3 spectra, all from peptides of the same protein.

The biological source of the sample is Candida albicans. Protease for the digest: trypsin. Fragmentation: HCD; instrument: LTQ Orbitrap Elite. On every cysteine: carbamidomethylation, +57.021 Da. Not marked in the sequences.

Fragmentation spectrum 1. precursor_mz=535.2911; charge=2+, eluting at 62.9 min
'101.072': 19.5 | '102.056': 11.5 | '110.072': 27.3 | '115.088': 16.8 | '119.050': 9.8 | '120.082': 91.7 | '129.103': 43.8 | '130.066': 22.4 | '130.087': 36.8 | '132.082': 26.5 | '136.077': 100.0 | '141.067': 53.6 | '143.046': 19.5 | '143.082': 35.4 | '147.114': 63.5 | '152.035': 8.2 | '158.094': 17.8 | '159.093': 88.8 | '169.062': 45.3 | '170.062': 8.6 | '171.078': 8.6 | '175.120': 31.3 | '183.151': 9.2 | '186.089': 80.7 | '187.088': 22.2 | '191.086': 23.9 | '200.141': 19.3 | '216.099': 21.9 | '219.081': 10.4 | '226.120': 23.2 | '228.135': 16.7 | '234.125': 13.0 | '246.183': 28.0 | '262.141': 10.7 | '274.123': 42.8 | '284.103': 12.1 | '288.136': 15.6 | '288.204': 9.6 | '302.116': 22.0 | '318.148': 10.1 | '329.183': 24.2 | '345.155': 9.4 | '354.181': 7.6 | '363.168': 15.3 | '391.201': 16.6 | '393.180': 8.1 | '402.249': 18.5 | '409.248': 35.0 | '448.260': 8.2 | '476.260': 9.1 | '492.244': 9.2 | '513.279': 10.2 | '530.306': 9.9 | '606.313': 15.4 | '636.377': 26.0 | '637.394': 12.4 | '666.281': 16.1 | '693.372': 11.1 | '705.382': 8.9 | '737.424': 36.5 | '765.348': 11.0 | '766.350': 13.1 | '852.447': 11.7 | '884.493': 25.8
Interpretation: ANFTNIYVK, confident, 99%
Peak assignments: 120.082 = imm(F), 129.103 = y(1)-H2O, 130.087 = y(1)-NH3, 136.077 = imm(Y), 147.114 = y(1), 158.094 = a(2), 169.062 = b(2)-NH3, 186.089 = b(2), 246.183 = y(2), 329.183 = internal-TNI, 345.155 = internal-NFT-H2O, 363.168 = internal-NFT, 391.201 = internal-NIY, 409.248 = y(3), 636.377 = y(5), 737.424 = y(6), 884.493 = y(7)

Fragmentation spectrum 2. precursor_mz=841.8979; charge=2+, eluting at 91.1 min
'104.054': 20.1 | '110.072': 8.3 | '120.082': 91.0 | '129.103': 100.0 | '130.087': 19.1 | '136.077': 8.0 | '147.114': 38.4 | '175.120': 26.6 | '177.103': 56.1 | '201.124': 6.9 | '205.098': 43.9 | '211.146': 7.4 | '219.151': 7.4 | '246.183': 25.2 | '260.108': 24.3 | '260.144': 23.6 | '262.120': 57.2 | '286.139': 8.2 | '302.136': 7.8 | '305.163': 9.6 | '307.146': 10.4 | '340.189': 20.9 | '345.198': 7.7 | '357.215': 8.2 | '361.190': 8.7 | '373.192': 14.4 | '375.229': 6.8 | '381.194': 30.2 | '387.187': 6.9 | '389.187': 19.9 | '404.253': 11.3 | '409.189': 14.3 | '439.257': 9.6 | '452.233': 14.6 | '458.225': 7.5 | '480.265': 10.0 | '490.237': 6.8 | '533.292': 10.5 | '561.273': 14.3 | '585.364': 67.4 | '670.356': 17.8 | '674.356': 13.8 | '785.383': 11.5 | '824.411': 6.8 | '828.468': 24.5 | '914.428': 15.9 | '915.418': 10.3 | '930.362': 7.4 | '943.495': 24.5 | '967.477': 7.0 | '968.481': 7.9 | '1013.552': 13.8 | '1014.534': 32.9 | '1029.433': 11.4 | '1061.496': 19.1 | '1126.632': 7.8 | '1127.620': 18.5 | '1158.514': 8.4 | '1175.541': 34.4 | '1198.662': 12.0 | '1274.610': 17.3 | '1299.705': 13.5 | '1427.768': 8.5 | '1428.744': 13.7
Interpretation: GFGFVNFEDHESAVK, confident, 99%
Peak assignments: 110.072 = imm(H), 120.082 = imm(F), 129.103 = y(1)-H2O, 130.087 = y(1)-NH3, 147.114 = y(1), 177.103 = a(2), 205.098 = b(2), 246.183 = y(2), 262.120 = b(3), 361.190 = internal-FVN, 381.194 = a(4), 387.187 = internal-ESAV, 404.253 = y(4), 409.189 = b(4), 533.292 = y(5), 670.356 = y(6), 785.383 = y(7), 914.428 = y(8), 1061.496 = y(9), 1158.514 = y(10)-NH3, 1175.541 = y(10), 1274.610 = y(11)

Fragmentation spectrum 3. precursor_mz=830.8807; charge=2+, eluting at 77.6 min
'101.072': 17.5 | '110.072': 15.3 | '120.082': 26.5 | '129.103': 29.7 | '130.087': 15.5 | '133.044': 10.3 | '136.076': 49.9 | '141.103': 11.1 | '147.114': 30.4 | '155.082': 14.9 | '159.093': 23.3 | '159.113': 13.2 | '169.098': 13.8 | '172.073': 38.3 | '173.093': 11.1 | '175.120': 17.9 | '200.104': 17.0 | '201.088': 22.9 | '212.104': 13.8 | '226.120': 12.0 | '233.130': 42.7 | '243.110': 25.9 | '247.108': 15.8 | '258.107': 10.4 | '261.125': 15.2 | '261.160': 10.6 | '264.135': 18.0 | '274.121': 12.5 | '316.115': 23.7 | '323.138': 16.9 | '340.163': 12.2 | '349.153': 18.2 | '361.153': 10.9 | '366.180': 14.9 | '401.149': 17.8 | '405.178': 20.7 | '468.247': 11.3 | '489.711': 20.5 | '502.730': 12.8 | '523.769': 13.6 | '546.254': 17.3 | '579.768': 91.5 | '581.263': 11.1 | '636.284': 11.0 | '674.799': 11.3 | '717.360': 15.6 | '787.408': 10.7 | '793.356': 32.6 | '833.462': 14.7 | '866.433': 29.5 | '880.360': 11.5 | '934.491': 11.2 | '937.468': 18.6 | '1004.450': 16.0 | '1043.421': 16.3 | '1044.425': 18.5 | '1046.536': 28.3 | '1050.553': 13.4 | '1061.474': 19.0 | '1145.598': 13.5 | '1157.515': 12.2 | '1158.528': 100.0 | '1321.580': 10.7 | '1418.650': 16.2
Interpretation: GNAPYPGPNPQMMMR, confident, 99%
Peak assignments: 101.072 = imm(Q), 136.076 = imm(Y), 172.073 = b(2), 175.120 = y(1), 243.110 = b(3), 323.138 = b(4)-NH3, 340.163 = b(4), 366.180 = internal-PGPN, 502.730 = y(8) 2+, 579.768 = y(10) 2+, 793.356 = y(6), 1004.450 = y(8), 1061.474 = y(9), 1158.528 = y(10), 1321.580 = y(11), 1418.650 = y(12)

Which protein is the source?
Polyadenylate-binding protein, cytoplasmic and nuclear (PAB1, Q5AI15).

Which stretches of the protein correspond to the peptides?
ANFTNIYVK (230-238), GFGFVNFEDHESAVK (274-288), GNAPYPGPNPQMMMR (463-477).

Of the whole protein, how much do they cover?
The coverage comes to 39 of 629 residues, or 6%.